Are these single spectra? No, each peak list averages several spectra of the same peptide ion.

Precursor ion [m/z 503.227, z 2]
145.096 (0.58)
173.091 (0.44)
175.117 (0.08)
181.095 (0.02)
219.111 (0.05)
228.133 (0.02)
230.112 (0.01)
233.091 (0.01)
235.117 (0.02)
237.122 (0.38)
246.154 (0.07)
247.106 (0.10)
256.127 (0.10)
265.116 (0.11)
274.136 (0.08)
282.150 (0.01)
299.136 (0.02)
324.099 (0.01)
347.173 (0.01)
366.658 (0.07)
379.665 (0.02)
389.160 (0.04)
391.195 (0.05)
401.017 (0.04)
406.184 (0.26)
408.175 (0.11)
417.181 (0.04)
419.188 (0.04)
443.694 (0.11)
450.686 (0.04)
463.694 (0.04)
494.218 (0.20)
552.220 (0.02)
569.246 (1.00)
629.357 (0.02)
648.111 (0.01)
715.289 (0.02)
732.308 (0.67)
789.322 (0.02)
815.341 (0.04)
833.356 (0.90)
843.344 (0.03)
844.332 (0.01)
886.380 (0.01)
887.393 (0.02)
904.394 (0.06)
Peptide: TATYYC[Carbamidomethyl]AR
Probability: 0.99
Molecular formula: C43H64N12O14S | Explained intensity: 92% | Stretches of unproven order: none
What each peak is:
145.096 (0.58) [a2]
173.091 (0.44) [b2]
175.117 (0.08) [y1]
181.095 (0.02) [?]
219.111 (0.05) [?]
228.133 (0.02) [?]
230.112 (0.01) [?]
233.091 (0.01) [?]
235.117 (0.02) [?]
237.122 (0.38) [int. TY-CO]
246.154 (0.07) [y2]
247.106 (0.10) [int. TY-H2O]
256.127 (0.10) [b3-H2O]
265.116 (0.11) [int. TY]
274.136 (0.08) [b3]
282.150 (0.01) [?]
299.136 (0.02) [?]
324.099 (0.01) [int. YC[Carbamidomethyl]]
347.173 (0.01) [?]
366.658 (0.07) [y5++]
379.665 (0.02) [?]
389.160 (0.04) [y3-NH3]
391.195 (0.05) [?]
401.017 (0.04) [?]
406.184 (0.26) [y3]
408.175 (0.11) [y6-H2O++]
417.181 (0.04) [y6++]
419.188 (0.04) [b4-H2O]
443.694 (0.11) [y7-H2O++]
450.686 (0.04) [?]
463.694 (0.04) [?]
494.218 (0.20) [precursor-H2O++]
552.220 (0.02) [y4-NH3]
569.246 (1.00) [y4]
629.357 (0.02) [?]
648.111 (0.01) [?]
715.289 (0.02) [?]
732.308 (0.67) [y5]
789.322 (0.02) [?]
815.341 (0.04) [y6-H2O]
833.356 (0.90) [y6]
843.344 (0.03) [?]
844.332 (0.01) [?]
886.380 (0.01) [y7-H2O]
887.393 (0.02) [?]
904.394 (0.06) [y7]

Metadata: Tandem mass spectra were obtained by HCD.